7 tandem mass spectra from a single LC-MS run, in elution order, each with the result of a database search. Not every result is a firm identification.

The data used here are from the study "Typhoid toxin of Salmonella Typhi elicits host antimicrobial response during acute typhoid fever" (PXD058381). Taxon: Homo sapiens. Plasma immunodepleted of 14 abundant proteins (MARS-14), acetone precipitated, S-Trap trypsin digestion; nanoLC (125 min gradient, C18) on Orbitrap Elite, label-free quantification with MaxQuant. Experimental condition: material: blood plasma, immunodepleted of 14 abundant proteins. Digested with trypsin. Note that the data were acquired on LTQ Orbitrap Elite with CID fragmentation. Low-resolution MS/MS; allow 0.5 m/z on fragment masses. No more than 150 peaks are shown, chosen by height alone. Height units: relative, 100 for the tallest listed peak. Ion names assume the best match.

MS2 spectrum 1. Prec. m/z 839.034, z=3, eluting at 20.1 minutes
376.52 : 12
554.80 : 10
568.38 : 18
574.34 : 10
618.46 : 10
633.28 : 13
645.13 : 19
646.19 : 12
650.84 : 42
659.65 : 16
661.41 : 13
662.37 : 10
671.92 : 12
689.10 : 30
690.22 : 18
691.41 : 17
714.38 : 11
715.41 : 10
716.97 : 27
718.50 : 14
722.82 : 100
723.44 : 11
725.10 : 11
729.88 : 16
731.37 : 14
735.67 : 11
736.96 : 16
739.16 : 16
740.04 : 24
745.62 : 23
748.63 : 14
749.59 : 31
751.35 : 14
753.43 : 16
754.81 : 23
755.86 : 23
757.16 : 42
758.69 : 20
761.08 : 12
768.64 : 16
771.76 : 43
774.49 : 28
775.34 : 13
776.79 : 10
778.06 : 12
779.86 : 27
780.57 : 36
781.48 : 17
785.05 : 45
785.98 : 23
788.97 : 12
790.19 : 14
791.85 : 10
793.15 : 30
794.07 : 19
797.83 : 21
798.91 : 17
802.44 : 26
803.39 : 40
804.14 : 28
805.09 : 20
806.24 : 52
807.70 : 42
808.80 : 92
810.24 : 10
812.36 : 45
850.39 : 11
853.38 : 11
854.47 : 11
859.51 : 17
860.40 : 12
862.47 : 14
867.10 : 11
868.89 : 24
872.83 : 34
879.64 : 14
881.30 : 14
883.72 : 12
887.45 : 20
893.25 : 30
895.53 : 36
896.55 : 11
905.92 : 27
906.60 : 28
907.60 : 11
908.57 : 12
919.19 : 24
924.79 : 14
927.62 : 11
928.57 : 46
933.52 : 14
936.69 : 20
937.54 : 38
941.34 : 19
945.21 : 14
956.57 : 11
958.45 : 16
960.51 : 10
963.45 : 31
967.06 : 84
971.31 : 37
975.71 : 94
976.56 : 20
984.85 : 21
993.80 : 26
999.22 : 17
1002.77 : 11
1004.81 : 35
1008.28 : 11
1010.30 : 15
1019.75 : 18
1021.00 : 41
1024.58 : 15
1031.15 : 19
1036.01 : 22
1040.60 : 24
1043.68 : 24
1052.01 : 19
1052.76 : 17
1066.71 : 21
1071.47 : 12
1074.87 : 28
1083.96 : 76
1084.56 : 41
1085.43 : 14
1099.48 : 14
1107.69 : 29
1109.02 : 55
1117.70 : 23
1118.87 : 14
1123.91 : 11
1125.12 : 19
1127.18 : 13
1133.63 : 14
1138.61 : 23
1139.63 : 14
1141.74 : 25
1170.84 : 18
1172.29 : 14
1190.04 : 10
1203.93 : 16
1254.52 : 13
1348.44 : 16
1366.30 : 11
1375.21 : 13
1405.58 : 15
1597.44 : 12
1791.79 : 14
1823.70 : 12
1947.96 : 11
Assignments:
* 780.57 = y6
* 895.53 = y7
* 1010.30 = y8
* 1138.61 = y9
* 749.59 = y12(2+)
* 971.31 = y16(2+)
* 1021.00 = y17(2+)
* 574.34 = b5
* 661.41 = b6
* 774.49 = b7
* 753.43 = b13(2+)
* 1141.74 = b19(2+)
* 775.34 = b7 iso1
* 781.48 = y6 iso1
* 896.55 = y7 iso1
* 1139.63 = y9 iso1
Putative peptide: DYPVVSIEDPFDQDDW[+31.9898]AAWSK
Confidence: very weak, 20%
Lower-ranked matches: DYPVVSIEDPFDQDDWAAW[+31.9898]SK (very weak, 20%)
The peaks do not settle the modification site.

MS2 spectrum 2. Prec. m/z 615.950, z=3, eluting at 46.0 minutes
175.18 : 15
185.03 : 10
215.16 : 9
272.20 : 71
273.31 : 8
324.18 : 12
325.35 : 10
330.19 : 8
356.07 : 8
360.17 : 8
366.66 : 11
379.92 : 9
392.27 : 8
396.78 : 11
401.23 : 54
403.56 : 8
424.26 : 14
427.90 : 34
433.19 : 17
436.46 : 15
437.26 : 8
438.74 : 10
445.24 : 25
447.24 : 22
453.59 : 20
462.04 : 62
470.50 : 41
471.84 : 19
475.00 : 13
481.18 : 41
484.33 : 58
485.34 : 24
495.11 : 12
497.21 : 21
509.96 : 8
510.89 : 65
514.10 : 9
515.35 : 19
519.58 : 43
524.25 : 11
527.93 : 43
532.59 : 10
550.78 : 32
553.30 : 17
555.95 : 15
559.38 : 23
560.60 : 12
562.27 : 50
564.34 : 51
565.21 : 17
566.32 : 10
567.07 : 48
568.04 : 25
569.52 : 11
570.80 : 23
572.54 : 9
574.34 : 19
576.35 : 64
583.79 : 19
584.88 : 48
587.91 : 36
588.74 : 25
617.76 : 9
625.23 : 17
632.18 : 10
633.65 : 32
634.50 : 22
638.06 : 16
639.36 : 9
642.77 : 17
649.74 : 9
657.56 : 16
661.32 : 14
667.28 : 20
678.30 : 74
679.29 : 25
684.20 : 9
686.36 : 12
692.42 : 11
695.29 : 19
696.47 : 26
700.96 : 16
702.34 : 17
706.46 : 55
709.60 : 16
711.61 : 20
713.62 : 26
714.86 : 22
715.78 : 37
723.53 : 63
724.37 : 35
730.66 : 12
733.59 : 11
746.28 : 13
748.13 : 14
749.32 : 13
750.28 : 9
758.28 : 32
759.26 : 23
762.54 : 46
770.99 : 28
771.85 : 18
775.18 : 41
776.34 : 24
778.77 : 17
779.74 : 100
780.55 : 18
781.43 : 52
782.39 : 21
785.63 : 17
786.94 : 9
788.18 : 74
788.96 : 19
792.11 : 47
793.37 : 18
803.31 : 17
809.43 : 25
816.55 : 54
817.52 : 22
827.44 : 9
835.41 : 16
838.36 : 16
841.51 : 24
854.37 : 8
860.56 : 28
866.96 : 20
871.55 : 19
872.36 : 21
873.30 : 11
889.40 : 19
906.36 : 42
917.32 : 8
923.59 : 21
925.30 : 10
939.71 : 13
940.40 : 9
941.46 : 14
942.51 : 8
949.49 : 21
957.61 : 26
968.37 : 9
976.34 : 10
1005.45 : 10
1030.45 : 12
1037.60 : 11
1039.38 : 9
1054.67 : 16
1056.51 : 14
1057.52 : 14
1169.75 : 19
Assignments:
* 175.18 = y1
* 272.20 = y2
* 401.23 = y3
* 564.34 = y4
* 678.30 = y5
* 906.36 = y7
* 519.58 = y8(2+)
* 576.35 = y9(2+)
* 567.07 = y14(3+)
* 481.18 = b4
* 695.29 = b6
* 809.43 = b7
* 940.40 = b8
* 470.50 = b8(2+)
* 527.93 = b9(2+)
* 584.88 = b10(2+)
* 723.53 = b12(2+)
* 788.18 = b13(2+)
* 661.32 = y5-NH3
* 565.21 = y4 iso1
* 679.29 = y5 iso1
Putative peptide: FD[-18.0106]HVITNMNNNYEPR
Confidence: strong, 85%
Modified residues: dehydration on D2
Bonds covered: 11 of 14
Protein match: Complement C1q subcomponent subunit B (C1QB, P02746)
Location: 142-156

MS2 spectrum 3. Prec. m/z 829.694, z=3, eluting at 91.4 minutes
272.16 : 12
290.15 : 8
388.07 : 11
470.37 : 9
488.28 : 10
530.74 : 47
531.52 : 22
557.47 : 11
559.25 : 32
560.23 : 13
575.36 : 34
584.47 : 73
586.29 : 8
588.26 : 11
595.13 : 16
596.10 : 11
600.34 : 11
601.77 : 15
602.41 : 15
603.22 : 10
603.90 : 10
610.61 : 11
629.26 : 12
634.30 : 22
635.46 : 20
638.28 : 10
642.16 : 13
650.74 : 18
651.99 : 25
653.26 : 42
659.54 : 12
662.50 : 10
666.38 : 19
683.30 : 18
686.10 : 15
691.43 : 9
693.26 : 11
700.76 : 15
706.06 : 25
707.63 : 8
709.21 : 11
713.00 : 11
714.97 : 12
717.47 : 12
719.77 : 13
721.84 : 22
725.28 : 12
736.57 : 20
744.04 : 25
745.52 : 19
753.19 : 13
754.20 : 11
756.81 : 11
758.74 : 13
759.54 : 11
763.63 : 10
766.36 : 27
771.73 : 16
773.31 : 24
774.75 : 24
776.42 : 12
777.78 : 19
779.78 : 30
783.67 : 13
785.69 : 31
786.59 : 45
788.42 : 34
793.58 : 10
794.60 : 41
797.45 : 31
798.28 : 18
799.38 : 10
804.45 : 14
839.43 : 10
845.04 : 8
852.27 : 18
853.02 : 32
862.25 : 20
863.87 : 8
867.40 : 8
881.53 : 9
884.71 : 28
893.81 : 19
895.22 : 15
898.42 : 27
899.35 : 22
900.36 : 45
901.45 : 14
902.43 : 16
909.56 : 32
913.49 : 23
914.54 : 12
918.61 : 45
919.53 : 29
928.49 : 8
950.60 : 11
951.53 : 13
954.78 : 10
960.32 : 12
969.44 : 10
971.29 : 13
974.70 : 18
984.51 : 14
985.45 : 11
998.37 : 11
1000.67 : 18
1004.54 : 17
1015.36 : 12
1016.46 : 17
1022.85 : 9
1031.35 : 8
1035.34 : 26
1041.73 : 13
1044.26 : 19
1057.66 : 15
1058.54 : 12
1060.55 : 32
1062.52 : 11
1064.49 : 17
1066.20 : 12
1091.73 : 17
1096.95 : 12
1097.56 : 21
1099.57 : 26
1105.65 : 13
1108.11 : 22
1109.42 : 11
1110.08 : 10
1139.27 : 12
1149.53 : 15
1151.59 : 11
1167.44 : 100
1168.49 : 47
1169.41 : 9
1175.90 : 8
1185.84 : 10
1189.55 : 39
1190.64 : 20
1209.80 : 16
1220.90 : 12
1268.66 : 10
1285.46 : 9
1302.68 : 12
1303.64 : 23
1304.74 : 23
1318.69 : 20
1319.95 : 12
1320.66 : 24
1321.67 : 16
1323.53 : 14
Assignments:
* 290.15 = y2
* 900.36 = y7
* 1167.44 = y10
* 584.47 = y10(2+)
* 713.00 = y13(2+)
* 786.59 = y14(2+)
* 918.61 = y16(2+)
* 1096.95 = y20(2+)
* 1320.66 = b12
* 794.60 = b15(2+)
* 1099.57 = b20(2+)
* 901.45 = y7 iso1
* 1168.49 = y10 iso1
* 1321.67 = b12 iso1
Putative peptide: MYSVNGYTFGSLPGLSM[+31.9898]C[+57.0215]AEDR
Confidence: weak, 40%

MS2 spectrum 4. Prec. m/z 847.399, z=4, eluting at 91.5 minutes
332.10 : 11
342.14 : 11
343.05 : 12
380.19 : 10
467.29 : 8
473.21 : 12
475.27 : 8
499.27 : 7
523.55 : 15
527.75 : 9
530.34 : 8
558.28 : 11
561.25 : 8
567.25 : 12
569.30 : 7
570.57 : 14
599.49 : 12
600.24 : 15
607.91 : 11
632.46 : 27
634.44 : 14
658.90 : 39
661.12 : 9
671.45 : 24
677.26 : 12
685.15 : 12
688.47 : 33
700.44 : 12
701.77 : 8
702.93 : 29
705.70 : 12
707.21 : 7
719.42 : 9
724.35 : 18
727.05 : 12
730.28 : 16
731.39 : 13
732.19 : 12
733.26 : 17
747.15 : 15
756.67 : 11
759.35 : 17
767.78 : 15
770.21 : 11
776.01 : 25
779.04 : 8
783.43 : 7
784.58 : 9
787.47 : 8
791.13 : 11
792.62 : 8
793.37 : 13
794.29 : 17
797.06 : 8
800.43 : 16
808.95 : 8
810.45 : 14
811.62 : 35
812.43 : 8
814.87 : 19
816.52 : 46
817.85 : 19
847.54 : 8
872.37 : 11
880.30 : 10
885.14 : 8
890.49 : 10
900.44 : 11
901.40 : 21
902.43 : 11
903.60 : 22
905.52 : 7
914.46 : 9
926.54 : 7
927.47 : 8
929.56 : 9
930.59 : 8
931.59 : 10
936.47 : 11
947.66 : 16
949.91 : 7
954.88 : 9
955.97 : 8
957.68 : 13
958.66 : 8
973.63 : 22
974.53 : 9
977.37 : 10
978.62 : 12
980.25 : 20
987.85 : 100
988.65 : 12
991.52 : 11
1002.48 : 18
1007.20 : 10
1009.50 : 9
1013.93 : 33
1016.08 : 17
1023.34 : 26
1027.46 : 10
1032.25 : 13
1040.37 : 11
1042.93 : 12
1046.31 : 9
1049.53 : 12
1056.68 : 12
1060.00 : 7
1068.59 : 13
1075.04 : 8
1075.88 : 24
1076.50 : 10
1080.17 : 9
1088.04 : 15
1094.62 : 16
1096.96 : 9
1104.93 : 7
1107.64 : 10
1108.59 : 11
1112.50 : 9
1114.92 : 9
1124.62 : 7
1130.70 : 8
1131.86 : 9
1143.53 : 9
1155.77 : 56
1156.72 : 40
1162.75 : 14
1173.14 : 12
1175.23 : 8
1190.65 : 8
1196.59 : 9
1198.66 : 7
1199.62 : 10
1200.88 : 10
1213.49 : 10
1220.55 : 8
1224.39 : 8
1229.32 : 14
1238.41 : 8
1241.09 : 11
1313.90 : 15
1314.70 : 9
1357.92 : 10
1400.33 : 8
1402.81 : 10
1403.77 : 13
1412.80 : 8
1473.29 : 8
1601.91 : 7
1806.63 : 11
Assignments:
* 473.21 = y4
* 688.47 = y6
* 759.35 = y7
* 816.52 = y8
* 929.56 = y9
* 1076.50 = y10
* 1213.49 = y11
* 903.60 = y17(2+)
* 987.85 = y19(2+)
* 658.90 = y19(3+)
* 1023.34 = y20(2+)
* 901.40 = b7
* 1412.80 = b12
* 926.54 = b17(2+)
* 1155.77 = b21(2+)
* 1229.32 = b22(2+)
* 1400.33 = b26(2+)
* 569.30 = y5-H2O
* 1224.39 = b10-H2O
* 902.43 = b7 iso1
Putative peptide: QPYSYDFPEDVAPALGTSFSHM[+15.9949]LGATNPTQK at M+1
Confidence: strong, 90%
Modified residues: oxidation on M22
Bonds covered: 13 of 30
Protein match: Complement C2 (C2, P06681)
Location: 206-236

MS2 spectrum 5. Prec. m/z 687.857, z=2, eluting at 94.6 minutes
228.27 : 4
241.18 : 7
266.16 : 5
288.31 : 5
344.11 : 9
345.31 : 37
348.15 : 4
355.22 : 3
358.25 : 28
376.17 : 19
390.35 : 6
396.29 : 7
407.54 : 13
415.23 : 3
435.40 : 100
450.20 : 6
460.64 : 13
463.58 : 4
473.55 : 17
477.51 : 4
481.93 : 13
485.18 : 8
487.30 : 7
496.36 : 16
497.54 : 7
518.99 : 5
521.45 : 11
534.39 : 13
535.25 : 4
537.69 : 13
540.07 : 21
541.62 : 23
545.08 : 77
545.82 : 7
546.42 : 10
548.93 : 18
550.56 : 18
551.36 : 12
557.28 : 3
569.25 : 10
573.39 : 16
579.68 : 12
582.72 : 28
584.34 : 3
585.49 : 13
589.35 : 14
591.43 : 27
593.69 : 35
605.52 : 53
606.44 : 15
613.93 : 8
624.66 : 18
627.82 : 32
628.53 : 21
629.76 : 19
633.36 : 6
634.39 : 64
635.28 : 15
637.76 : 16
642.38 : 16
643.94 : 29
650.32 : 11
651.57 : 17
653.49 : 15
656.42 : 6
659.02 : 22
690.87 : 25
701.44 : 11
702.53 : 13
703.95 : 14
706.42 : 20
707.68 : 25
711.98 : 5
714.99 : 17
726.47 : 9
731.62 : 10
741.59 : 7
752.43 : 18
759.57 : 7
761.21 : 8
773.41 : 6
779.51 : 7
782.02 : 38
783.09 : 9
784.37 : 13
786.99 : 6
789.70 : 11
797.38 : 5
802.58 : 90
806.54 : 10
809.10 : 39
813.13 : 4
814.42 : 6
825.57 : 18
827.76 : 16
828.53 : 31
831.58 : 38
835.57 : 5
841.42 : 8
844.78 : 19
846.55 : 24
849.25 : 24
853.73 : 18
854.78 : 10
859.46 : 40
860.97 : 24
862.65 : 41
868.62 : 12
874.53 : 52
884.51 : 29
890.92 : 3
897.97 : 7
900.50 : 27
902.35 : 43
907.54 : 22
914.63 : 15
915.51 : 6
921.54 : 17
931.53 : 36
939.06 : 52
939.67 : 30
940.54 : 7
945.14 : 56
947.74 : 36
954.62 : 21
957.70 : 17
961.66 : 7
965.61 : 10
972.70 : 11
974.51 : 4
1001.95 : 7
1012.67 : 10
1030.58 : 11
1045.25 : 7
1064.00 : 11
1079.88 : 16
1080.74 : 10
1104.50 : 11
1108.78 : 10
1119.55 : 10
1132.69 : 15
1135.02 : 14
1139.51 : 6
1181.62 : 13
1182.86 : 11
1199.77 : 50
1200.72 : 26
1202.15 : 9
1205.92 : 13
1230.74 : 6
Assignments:
* 288.31 = y2
* 345.31 = y3
* 701.44 = y6
* 802.58 = y7
* 972.70 = y9
* 1119.55 = y10
* 573.39 = b5
* 902.35 = b8
* 1030.58 = b9
* 656.42 = b6-H2O
* 884.51 = b8-H2O
* 228.27 = a2
Putative peptide: [+27.9949]-LNM[+15.9949]GITDLQGLR
Confidence: weak, 40%

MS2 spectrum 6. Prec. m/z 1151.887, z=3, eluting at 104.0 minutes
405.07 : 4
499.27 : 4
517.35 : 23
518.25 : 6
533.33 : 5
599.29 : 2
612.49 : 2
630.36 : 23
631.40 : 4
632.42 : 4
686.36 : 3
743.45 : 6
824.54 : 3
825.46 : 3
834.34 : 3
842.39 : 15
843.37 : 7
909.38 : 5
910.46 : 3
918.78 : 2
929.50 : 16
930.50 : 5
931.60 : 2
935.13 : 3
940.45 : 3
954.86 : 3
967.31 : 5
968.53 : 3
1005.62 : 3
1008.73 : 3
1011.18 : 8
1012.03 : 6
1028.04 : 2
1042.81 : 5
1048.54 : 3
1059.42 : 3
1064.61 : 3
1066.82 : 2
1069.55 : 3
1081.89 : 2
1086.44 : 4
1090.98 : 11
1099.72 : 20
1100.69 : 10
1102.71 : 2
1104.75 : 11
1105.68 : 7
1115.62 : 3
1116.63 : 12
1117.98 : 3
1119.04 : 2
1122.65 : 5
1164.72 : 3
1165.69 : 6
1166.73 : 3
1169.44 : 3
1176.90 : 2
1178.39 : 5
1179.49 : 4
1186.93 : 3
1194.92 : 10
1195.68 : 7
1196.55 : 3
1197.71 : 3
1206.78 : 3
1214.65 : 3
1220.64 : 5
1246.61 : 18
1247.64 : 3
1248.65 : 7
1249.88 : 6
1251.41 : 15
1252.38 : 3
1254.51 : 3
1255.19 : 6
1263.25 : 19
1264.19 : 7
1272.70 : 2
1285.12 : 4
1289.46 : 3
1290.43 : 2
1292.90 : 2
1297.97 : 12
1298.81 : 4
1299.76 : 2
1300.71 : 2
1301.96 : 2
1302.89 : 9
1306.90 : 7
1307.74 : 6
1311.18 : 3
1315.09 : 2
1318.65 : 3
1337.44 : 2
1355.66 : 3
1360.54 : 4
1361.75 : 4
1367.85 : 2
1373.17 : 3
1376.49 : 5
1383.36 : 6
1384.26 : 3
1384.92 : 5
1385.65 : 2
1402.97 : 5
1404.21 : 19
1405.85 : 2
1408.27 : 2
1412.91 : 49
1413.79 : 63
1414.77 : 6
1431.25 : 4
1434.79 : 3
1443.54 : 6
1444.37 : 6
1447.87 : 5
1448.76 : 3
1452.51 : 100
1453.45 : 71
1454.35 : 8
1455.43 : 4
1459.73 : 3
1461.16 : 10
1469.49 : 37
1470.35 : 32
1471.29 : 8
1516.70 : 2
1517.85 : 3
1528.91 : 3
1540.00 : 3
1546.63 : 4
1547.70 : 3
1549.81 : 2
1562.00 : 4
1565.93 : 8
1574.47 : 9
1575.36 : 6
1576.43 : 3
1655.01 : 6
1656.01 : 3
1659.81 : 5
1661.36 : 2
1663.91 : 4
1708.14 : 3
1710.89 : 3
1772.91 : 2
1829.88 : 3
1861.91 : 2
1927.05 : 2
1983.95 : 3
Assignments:
* 517.35 = y4
* 630.36 = y5
* 842.39 = y7
* 929.50 = y8
* 1099.72 = y10
* 1246.61 = y11
* 1116.63 = y19(2+)
* 1194.92 = y21(2+)
* 1251.41 = y22(2+)
* 1452.51 = y26(2+)
* 1165.69 = b10
* 1104.75 = b19(2+)
* 1263.25 = b22(2+)
* 1412.91 = b25(2+)
* 1469.49 = b26(2+)
* 1574.47 = b28(2+)
* 1297.97 = b23-H2O(2+) or b23-NH3(2+)
* 518.25 = y4 iso1
* 631.40 = y5 iso1
* 843.37 = y7 iso1
* 930.50 = y8 iso1
* 1100.69 = y10 iso1
* 1166.73 = b10 iso1
* 1247.64 = y11 iso1
Putative peptide: [+27.9949]-FSC[+57.0215]KPGFTIVGPNSVQC[+57.0215]YHFGLSPDLPIC[+57.0215]K
Confidence: moderate, 75%
Lower-ranked matches: FS[+27.9949]C[+57.0215]KPGFTIVGPNSVQC[+57.0215]YHFGLSPDLPIC[+57.0215]K (very weak, 10%)
The peaks do not settle the modification site.
Protein match: Complement factor H (CFH, P08603)
Location: 595-624

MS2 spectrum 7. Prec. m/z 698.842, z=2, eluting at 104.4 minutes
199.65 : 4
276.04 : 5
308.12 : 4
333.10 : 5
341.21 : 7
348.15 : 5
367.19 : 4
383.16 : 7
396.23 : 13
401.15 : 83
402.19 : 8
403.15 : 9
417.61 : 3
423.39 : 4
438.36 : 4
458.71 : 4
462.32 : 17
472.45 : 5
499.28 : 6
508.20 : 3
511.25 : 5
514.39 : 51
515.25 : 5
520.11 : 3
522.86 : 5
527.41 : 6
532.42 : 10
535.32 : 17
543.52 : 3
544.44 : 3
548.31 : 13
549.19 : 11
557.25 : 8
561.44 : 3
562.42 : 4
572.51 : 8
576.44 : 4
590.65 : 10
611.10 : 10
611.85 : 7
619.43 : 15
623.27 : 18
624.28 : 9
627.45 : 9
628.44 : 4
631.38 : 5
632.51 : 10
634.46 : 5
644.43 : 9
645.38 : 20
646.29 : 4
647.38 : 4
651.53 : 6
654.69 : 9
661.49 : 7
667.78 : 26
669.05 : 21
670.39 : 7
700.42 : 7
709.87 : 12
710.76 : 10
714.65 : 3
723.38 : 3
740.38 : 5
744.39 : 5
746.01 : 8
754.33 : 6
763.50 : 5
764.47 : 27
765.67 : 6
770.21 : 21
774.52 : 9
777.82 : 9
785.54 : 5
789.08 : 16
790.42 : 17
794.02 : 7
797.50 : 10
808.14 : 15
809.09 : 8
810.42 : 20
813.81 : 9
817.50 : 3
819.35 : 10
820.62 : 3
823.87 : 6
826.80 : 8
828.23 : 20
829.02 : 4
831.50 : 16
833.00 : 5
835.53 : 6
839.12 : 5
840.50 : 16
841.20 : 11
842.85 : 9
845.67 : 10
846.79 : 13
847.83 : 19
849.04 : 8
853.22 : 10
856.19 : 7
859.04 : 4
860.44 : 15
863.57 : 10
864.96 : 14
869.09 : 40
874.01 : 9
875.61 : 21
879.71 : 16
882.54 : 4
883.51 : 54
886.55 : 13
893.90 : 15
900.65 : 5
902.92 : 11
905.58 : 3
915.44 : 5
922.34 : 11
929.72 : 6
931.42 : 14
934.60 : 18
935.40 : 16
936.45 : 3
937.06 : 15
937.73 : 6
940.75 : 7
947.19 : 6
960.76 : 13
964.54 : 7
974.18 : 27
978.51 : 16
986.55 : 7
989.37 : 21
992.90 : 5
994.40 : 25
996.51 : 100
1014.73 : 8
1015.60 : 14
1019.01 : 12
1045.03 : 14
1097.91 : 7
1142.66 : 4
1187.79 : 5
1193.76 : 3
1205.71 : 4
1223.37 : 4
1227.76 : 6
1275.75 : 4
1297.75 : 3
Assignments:
* 401.15 = y3
* 514.39 = y4
* 627.45 = y5
* 774.52 = y6
* 831.50 = y7
* 994.40 = y8
* 403.15 = b4
* 623.27 = b6
* 770.21 = b7
* 883.51 = b8
* 996.51 = b9
* 978.51 = b9-H2O
* 548.31 = b5-H2O or y9(2+)
* 402.19 = y3 iso1
* 515.25 = y4 iso1
* 624.28 = b6 iso1
* 628.44 = y5 iso1
Putative peptide: [+27.9949]-DTGTYGFLLPER
Confidence: strong, 85%
Modified residues: formylation on the N-terminus
Bonds covered: 6 of 11
Protein match: Carboxypeptidase B2 (CPB2, Q96IY4)
Location: 388-399